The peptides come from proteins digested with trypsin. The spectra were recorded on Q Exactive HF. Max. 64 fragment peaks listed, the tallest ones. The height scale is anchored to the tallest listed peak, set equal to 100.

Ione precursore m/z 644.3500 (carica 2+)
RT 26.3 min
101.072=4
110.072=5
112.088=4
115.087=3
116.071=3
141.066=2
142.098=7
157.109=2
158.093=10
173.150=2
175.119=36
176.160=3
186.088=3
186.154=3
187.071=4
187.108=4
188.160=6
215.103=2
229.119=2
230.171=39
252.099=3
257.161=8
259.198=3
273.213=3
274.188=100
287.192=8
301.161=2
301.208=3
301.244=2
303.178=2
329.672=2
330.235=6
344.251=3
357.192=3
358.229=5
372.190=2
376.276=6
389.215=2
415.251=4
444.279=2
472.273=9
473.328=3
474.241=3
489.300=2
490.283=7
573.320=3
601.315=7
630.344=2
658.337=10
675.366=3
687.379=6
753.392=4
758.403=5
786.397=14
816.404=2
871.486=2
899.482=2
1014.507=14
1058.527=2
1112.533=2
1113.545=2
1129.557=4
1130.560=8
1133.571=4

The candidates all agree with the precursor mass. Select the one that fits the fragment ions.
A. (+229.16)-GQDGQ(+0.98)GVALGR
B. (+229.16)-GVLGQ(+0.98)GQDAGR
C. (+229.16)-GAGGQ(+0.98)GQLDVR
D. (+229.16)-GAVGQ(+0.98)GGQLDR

Candidate C: (+229.16)-GAGGQ(+0.98)GQLDVR. Ion matches (b and y): 4 for A, 3 for B, 13 for C and 3 for D.

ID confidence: high
Fragment annotation: 101.072: imm(Q), 112.088: imm(R-NH3), 157.109: y1-H2O, 158.093: y1-NH3, 175.119: y1, 186.088: internal GQ, 187.071: internal GQ(+0.98), 187.108: internal DV-CO, 215.103: internal DV, 229.119: internal LD, 230.171: intact tag, 257.161: y2-NH3, 259.198: a1, 274.188: y2, 287.192: b1, 330.235: a2, 358.229: b2, 372.190: y3-NH3, 389.215: y3, 415.251: b3, 444.279: a4, 472.273: b4, 573.320: a5, 601.315: b5, 630.344: a6, 658.337: b6, 687.379: y6, 758.403: a7, 786.397: b7, 871.486: a8, 899.482: b8, 1014.507: b9